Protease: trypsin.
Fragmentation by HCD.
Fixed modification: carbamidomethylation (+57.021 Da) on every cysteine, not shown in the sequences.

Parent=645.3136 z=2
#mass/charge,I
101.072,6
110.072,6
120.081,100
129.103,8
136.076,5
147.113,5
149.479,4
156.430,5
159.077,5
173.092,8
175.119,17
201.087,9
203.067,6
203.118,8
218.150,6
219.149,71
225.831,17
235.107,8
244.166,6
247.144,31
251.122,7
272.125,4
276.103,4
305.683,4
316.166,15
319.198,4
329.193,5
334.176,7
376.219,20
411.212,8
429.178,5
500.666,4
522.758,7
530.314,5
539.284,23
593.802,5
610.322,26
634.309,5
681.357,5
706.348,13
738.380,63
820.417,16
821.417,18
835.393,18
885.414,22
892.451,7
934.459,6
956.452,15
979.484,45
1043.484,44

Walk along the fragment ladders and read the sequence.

The precursor sits at m/z 645.3136 with charge 2+, so the neutral mass is 1288.613 Da.

Beginning at water plus a proton (19.018), read the y ions from the C-terminus:
y1 147.113: +128.095 = K
y2 218.150: +71.037 = A
y3 319.198: +101.048 = T
y4 376.219: +57.021 = G
y5 539.284: +163.065 = Y
y6 610.322: +71.038 = A
y7 681.357: +71.035 = A
y8 738.380: +57.023 = G
y9 885.414: +147.034 = M(+15.99)
y10 956.452: +71.038 = A
y11 1043.484: +87.032 = S
MH+ exceeds the last y ion by 246.14, corresponding to maybe F + V; order not shown

The b-ion series, read from the N-terminus, with a start of 1.007 (one proton):
b2 247.144: +246.137 = maybe F + V; order not shown
b3 334.176: +87.032 = S

Partial sequence: <gap 246.137>SAM(ox)GAAYGTAK.

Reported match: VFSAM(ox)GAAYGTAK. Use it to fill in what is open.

246.137: VF, 246.137 by calculation
The peptide's calculated mass is 1288.612 Da.

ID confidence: confident, 99%
Ion assignments: y1+ (147.113), y2+ (218.150), y3+ (319.198), y4+ (376.219), y5+ (539.284), y6+ (610.322), y7+ (681.357), y8+ (738.380), y9+ (885.414), y10+ (956.452), y11+ (1043.484), b2+ (247.144), b3+ (334.176), y1-H2O+ (129.103), y9-CH4SO+ (821.417), y10-CH4SO+ (892.451), y11-CH4SO+ (979.484), b3-H2O+ (316.166), a2+ (219.149), internal SA (159.077), internal TA (173.092), internal FS (235.107), internal AM(ox)G (276.103), imm F (120.081), imm Y (136.076)